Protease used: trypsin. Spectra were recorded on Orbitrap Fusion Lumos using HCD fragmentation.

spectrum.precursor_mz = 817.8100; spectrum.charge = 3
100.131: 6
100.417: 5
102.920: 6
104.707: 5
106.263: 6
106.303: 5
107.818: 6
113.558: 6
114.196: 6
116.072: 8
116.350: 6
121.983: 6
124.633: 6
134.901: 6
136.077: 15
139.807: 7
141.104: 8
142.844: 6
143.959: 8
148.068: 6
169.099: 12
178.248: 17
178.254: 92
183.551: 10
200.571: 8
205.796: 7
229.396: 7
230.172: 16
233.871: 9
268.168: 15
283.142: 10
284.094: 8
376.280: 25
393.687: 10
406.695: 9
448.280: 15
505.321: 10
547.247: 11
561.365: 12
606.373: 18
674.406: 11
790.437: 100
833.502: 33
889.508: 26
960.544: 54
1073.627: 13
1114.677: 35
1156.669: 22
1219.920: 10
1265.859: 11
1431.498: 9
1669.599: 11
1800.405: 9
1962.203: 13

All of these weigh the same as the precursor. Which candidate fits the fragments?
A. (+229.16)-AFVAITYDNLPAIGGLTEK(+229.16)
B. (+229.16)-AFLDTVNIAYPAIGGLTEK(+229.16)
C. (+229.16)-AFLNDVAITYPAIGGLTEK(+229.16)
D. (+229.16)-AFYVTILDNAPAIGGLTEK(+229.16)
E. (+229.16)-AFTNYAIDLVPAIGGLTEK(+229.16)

(+229.16)-AFLNDVAITYPAIGGLTEK(+229.16), choice C.

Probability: 99%
Assigned peaks:
790.437	b5
960.544	b7
1114.677	y9
833.502	y6
889.508	b6
376.280	y1
1156.669	b9-H2O
606.373	y3
230.172	cleaved tag
136.077	immonium Y
448.280	b2
1073.627	b8
561.365	b3
169.099	int. PA
505.321	y2
141.104	int. PA-CO